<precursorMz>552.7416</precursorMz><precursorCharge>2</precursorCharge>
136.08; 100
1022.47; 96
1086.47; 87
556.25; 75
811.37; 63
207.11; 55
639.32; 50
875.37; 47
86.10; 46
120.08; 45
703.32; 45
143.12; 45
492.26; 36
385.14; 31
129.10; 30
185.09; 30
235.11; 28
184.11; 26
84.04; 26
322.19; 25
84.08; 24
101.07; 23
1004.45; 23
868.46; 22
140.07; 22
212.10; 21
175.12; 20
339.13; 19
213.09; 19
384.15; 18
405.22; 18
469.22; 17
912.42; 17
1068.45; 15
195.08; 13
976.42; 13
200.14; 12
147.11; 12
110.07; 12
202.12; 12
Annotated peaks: 175.12 -> y1 +R | 322.19 -> y2 +F | 469.22 -> y3 +M[+15.9949] | 556.25 -> y4 +S | 703.32 -> y5 +F | 875.37 -> y7 +GD | 976.42 -> y8 +T | 492.26 -> y4-64 | 639.32 -> y5-64 | 811.37 -> y7-64 | 912.42 -> y8-64 | 212.10 -> b2-18 | 213.09 -> b2-17 | 384.15 -> b4-18 | 385.14 -> b4-17 | 101.07 -> a1 | 202.12 -> a2 | 84.04 -> imm. Q-17 | 120.08 -> imm. F
Sequence: QTGDFSM[+15.9949]FR
Match confidence: 99%
Runners-up: none
PTMs: oxidation on M7
Elemental formula: C47H69N13O16S
Theoretical neutral mass: 1103.4706 Da
Precursor mass error: -1.8 ppm
Bonds covered: 7 of 8
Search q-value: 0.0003
Residues the ladder does not order: G3-D4

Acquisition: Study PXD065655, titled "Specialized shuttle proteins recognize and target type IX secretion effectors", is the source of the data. This sample is of Flavobacterium johnsoniae origin. Digestion enzyme: trypsin. Instrument of acquisition: Q Exactive Plus. Multiply charged fragments may be listed at their singly charged m/z, since the data were charge-deconvoluted.